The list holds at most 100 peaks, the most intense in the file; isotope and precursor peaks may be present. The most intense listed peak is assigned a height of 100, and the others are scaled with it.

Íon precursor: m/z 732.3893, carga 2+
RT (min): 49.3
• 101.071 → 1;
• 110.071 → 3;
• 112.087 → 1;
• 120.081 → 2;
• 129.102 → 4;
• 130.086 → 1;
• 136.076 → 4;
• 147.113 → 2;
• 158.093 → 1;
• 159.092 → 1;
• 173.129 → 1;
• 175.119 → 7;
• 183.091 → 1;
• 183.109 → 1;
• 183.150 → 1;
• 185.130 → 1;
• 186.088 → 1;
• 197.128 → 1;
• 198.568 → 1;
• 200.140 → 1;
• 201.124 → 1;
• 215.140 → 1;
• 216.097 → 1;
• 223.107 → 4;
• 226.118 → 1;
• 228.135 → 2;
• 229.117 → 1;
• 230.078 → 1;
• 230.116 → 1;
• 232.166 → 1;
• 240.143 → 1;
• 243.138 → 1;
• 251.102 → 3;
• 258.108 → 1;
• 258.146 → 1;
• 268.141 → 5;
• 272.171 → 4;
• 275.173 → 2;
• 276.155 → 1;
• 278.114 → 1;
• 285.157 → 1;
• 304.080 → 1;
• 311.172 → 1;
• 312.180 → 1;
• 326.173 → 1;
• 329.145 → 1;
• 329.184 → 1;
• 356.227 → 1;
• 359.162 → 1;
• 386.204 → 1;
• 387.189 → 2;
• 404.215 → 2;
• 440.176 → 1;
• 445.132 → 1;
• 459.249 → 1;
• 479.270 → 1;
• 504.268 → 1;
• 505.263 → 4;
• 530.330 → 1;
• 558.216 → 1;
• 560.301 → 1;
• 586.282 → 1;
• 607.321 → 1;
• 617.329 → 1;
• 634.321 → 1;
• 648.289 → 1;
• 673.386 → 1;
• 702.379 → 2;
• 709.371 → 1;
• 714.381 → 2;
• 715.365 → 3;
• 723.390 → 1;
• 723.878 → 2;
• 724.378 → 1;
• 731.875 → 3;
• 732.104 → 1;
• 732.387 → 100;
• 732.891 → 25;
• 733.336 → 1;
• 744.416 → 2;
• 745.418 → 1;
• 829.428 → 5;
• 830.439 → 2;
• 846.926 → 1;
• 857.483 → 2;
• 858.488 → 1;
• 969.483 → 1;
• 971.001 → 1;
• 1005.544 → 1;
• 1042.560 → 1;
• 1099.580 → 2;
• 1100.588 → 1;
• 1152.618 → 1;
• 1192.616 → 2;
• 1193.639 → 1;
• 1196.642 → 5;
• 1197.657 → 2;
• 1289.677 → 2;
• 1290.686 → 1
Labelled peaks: 175.119 is y1 +R, 312.180 is y2 +H, 459.249 is y3 +F, 857.483 is y7, 1099.580 is y9 +IE, 1196.642 is y10 +P, 268.141 is b2 +[Gln->pyro-Glu]-QR, 607.321 is b5 +PIE, 1005.544 is b9, 1152.618 is b10 +F, 1289.677 is b11 +H, 158.093 is y1-NH3, 969.483 is y8-NH3, 240.143 is a2, 723.390 is p-H2O++, 723.878 is p-NH3++, 101.071 is immonium Q, 110.071 is immonium H, 112.087 is immonium R-NH3, 120.081 is immonium F, 724.378 is p-NH3++ isotope, 858.488 is y7 isotope, 1100.588 is y9 isotope, 1290.686 is b11 isotope
Call: [Gln->pyro-Glu]-QRPIEGLVEFHR
Probability: 99%
Modified residues: cyclisation to pyroglutamate on the N-terminus
Calculated mass: 1462.7681 Da
From protein: BadF-type ATPase (SAMN05192540_2525, A0A1H4QAQ4)
Position in protein: 269-280
Order not shown by the fragments: Q1-R2, I4-E5, G6-E9

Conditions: Sample: Maribacter sp. MAR_2009_72. Sample conditions: strain: MAR_2009_72 (DSM 29384); material: cells; medium: HaHa_100V with 0.3 g/L casamino acids; treatment: galactose; dose: 2 g/L; time: harvest at OD600 0.25. Peptides were produced with trypsin as the protease. Fragment spectra were generated by HCD and measured on Q Exactive HF.